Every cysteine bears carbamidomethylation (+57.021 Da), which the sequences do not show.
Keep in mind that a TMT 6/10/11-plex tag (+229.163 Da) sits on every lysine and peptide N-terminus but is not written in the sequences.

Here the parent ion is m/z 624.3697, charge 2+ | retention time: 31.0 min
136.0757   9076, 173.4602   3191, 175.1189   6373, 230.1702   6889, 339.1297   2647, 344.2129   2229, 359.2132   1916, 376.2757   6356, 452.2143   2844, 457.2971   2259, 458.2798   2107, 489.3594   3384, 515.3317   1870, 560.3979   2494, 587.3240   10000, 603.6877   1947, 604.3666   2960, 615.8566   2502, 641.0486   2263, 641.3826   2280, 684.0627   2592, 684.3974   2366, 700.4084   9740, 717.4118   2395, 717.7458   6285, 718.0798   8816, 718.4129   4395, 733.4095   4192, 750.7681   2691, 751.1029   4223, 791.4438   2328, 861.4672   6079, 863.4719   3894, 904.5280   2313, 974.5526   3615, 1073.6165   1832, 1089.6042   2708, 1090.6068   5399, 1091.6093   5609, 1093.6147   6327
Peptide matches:
* NLFEQLVR 0.99
PTMs: only the fixed ones
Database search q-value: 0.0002
Source protein: Rac GTPase-activating protein 1 (RACGAP1, Q9H0H5)
Ion assignments:
175.1189 y1+
230.1702 cleaved tag
344.2129 b1+
457.2971 b2+
515.3317 y4+
604.3666 b3+
615.8566 prec-NH3++
733.4095 b4+
791.4438 y6+
861.4672 b5+
904.5280 y7+
974.5526 b6+
1073.6165 b7+

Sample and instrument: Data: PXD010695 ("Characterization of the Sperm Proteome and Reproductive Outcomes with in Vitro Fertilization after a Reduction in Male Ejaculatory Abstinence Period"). Sample from Homo sapiens. Sample conditions: material: sperm from semen; clinical group: normal. Enzyme: trypsin. Spectra were recorded on Orbitrap Fusion using HCD fragmentation.